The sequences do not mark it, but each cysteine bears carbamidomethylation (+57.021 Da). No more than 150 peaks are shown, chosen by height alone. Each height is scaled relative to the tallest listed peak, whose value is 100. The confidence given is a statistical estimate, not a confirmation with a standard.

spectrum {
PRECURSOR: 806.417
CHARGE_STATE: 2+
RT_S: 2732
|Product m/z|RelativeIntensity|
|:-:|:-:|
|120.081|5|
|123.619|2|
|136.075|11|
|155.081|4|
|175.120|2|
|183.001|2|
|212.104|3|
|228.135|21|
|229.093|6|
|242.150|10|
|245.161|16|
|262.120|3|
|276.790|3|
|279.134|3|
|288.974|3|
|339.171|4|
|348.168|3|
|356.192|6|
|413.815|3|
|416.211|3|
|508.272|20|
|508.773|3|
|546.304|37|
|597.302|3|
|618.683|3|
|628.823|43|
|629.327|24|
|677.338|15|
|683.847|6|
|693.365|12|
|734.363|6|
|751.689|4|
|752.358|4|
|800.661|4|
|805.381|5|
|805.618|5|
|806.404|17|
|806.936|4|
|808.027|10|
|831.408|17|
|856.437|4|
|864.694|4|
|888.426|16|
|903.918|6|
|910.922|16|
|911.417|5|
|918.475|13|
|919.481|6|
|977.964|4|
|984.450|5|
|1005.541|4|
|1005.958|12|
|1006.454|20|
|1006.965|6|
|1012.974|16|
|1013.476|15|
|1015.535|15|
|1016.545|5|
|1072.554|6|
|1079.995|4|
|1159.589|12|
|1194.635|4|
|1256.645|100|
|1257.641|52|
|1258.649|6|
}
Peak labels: 546.30: y4, 693.37: y5, 918.48: y7, 1015.54: y8, 508.27: y8²⁺, 1072.55: y9, 1159.59: y10, 1256.65: y11, 628.82: y11²⁺, 228.14: b3, 356.19: b4, 597.30: b7, 683.85: y12-H2O²⁺, 339.17: b4-NH3, 155.08: internal GP, 242.15: internal LQ, 120.08: immonium F, 136.08: immonium Y, 508.77: y8²⁺ isotope, 629.33: y11²⁺ isotope, 919.48: y7 isotope, 1016.55: y8 isotope, 1257.64: y11 isotope, 1258.65: y11 2nd isotope
Best match: GGLQPSGPPQFPPYR(me)
Assignment confidence: 99%
Molecular formula: C75H110N20O20 | Monoisotopic mass: 1610.8205 Da | Intensity explained: 60% | Cleavages seen: 8 of 14 | From protein: Protein PRRC2A (PRRC2A, P48634) | Position in protein: 233-247 | Measured neutral mass: 1610.819 Da | Stretches of unproven order: G1-L3, P9-Q10, P12-R15

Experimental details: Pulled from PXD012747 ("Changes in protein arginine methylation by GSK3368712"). Sampled organism(s): Homo sapiens. The digesting enzyme was trypsin. MS/MS fragmentation: HCD.